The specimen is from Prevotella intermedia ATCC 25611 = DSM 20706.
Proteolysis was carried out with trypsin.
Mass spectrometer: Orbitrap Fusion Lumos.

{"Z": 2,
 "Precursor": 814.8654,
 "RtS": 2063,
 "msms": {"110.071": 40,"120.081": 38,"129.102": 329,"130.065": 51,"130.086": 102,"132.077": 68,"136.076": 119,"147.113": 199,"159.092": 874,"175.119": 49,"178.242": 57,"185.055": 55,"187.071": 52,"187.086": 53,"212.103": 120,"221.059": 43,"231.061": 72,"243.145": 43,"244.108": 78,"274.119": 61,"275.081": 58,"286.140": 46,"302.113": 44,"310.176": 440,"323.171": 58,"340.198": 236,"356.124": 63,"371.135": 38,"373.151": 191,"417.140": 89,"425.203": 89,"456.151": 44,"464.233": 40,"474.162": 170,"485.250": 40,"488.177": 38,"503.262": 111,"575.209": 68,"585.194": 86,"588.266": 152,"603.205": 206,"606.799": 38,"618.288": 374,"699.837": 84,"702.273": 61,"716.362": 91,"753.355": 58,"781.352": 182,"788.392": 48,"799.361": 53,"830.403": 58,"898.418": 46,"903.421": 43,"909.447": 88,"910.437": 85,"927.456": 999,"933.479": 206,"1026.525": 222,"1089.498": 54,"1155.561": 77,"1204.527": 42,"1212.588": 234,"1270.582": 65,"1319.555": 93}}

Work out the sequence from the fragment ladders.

The precursor at m/z 814.8654, charge 2+, has a neutral mass of 1627.716 Da.

y ladder (C-terminus first), start = water + proton (19.018):
y1 147.113: +128.095 = K
y2 310.176: +163.063 = Y
y3 425.203: +115.027 = D
y4 588.266: +163.063 = Y
y5 716.362: +128.096 = K
y6 830.403: +114.041 = N
y7 927.456: +97.053 = P
y8 1026.525: +99.069 = V
y9 1155.561: +129.036 = E
y10 1212.588: +57.027 = G
What is left from the last y ion to MH+: 416.14 = a stretch of undetermined residues

Here is the b series, read from the N-terminus and starting from a proton (1.007):
b2 231.061: +230.054 = maybe D + D
b3 417.140: +186.079 = W
b4 474.162: +57.022 = G
b5 603.205: +129.043 = E
b6 702.273: +99.068 = V
b? 1204.527: +502.254 = a stretch of undetermined residues
b? 1319.555: +115.028 = D
MH+ minus water minus the last b ion: 291.16 = perhaps K + Y (order unknown)

These singly charged ions give only part of the sequence: [230.054 Da]WGEVPNKYDYK.

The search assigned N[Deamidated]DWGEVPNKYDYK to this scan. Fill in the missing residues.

230.054 = N[Deamidated]D (calculated 230.054)
The peptide's calculated mass is 1627.715 Da.

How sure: almost certain
Marked peaks: 129.102 -> y1-H2O; 130.086 -> y1-NH3; 136.076 -> imm Y; 147.113 -> y1; 159.092 -> imm W; 187.071 -> internal-GE; 212.103 -> internal-PN; 231.061 -> b2; 243.145 -> internal-NK; 244.108 -> internal-WG; 274.119 -> internal-DW-CO; 286.140 -> internal-GEV; 302.113 -> internal-DW; 310.176 -> y2; 340.198 -> internal-PNK; 373.151 -> internal-WGE; 417.140 -> b3; 425.203 -> y3; 456.151 -> b4-H2O; 464.233 -> y7²⁺; 474.162 -> b4; 488.177 -> internal-DWGE; 503.262 -> internal-PNKY; 575.209 -> a5; 585.194 -> b5-H2O; 588.266 -> y4; 603.205 -> b5; 606.799 -> y10²⁺; 618.288 -> internal-PNKYD; 699.837 -> y11²⁺; 702.273 -> b6; 716.362 -> y5; 781.352 -> internal-PNKYDY; 830.403 -> y6; 909.447 -> y7-H2O; 910.437 -> y7-NH3; 927.456 -> y7; 1026.525 -> y8; 1155.561 -> y9; 1204.527 -> b10; 1212.588 -> y10; 1319.555 -> b11